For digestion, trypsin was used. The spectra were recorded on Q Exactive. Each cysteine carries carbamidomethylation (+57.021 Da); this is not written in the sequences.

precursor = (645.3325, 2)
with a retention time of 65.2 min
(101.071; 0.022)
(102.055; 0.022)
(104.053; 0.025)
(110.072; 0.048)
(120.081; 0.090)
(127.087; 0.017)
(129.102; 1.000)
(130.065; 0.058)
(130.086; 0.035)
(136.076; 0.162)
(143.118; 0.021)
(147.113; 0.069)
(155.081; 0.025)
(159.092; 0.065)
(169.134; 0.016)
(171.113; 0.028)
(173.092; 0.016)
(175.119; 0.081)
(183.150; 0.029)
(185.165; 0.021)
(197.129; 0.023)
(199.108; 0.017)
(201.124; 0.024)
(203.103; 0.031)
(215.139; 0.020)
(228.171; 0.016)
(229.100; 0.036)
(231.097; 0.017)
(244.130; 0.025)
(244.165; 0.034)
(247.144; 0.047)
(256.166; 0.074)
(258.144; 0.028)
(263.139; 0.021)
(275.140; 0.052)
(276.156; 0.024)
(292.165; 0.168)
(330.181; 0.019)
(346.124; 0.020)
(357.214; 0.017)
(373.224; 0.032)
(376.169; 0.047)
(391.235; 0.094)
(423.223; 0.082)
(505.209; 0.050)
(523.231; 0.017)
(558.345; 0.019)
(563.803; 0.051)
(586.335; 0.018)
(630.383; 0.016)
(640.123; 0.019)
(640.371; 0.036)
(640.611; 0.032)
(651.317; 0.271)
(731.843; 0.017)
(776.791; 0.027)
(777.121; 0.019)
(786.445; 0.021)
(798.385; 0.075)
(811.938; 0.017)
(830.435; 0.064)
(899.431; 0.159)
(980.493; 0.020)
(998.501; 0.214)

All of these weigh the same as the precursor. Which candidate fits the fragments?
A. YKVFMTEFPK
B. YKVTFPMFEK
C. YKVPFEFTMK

Answer: B (YKVTFPMFEK). How many b and y ions does each candidate match? 7 for A, 10 for B and 6 for C.

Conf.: 0.99
Matched peaks:
m/z 129.102: y1-H2O
m/z 651.317: y5
m/z 998.501: y8
m/z 292.165: b2
m/z 136.076: imm(Y)
m/z 899.431: y7
m/z 391.235: b3
m/z 120.081: imm(F)
m/z 423.223: y3
m/z 798.385: y6
m/z 147.113: y1
m/z 275.140: b2-NH3
m/z 563.803: y9²⁺
m/z 505.209: int PMFE
m/z 376.169: int FPM
m/z 229.100: int PM
m/z 130.086: y1-NH3
m/z 373.224: b3-H2O
m/z 258.144: y2-H2O
m/z 104.053: imm(M)
m/z 276.156: y2
m/z 201.124: int VT
m/z 102.055: imm(E)
m/z 980.493: y8-H2O
m/z 228.171: int KV